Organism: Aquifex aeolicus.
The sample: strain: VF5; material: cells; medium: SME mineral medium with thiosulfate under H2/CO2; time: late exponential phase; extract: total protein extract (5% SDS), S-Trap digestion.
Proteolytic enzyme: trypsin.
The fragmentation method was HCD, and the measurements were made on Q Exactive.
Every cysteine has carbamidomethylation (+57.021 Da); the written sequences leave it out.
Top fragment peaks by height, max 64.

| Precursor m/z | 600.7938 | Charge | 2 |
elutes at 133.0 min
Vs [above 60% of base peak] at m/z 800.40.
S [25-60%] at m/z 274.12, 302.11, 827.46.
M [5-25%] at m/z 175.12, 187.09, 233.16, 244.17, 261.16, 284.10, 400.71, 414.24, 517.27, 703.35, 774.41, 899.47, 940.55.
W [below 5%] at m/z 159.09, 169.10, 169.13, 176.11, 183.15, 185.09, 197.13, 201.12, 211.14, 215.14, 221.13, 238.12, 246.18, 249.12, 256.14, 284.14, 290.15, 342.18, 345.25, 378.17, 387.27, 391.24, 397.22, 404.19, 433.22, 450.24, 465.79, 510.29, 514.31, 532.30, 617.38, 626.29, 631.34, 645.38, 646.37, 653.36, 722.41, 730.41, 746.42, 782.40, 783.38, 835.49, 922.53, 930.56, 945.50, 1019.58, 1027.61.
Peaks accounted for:
mz,ion
175.12,y1 +R
290.15,y2 +D
404.19,y3 +N
517.27,y4 +L
703.35,y5 +W
800.40,y6 +P
400.71,y6++
899.47,y7 +V
450.24,y7++
302.11,b2 +DW
782.40,y6-H2O
783.38,y6-NH3
284.10,b2-H2O
274.12,a2
169.13,int(VP-CO)
197.13,int(VP)
256.14,int(PW-CO)
284.14,int(PW)
397.22,int(PWL)
626.29,int(PWLND)
159.09,Imm-W
Best match: DWVPWLNDR - 99%
PTMs: none
Chemical formula: C56H77N15O15
Calculated monoisotopic mass: 1199.5724 Da
Precursor mass error: +0.6 ppm
Share of listed intensity explained: 65%
Bonds covered: 7 of 8
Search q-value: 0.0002
Source protein: Myo-inositol-1-phosphate synthase GAPDH-like domain-containing protein (aq_1763, O67641)
Observed mass: 1199.573 Da
Peptide ends: one end was not made by the enzyme
Order taken from the database: D1-W2